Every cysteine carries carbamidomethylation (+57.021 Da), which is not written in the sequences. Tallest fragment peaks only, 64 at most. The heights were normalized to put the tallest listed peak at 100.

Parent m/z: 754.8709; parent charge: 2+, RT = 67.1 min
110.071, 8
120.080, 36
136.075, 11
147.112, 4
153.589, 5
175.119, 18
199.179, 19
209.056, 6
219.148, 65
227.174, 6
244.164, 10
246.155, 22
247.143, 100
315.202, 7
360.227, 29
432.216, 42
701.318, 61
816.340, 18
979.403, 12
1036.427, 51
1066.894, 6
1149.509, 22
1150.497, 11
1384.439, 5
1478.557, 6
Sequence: FVIIGYDGPDGEAR [0.99]
Formula: C68H101N17O22 | Monoisotopic mass: 1507.7307 Da | Mass error: -2.3 ppm | Protein match: YciI-like protein (NITMOv2_0817, A0A0K2G9H3) | Protein positions: 3-16 | Residues whose order the peaks leave open: F1-V2, G8-D10, G11-E12
Interpreted peaks: 175.12 -> y1 +R, 246.16 -> y2 +A, 432.22 -> y4 +GE, 701.32 -> y7 +GPD, 816.34 -> y8 +D, 979.40 -> y9 +Y, 1036.43 -> y10 +G, 1149.51 -> y11 +I, 247.14 -> b2 +FV, 360.23 -> b3 +I, 219.15 -> a2, 199.18 -> internal-II-CO, 227.17 -> internal-II, 120.08 -> immonium F, 136.08 -> immonium Y

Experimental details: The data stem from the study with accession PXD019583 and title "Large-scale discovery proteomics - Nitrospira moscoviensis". Origin (species): Nitrospira moscoviensis. Experimental condition: run type: fraction series; strain: M-1; genome: NZ_CP011801.1; material: cells; medium: NOB mineral salts medium with nitrite; setting: membrane bioreactor, steady state; extract: soluble protein fraction, high pH reversed-phase fractionated; fraction: high pH fraction 5. Digestion was done with trypsin. Mass spectrometer used: Q Exactive.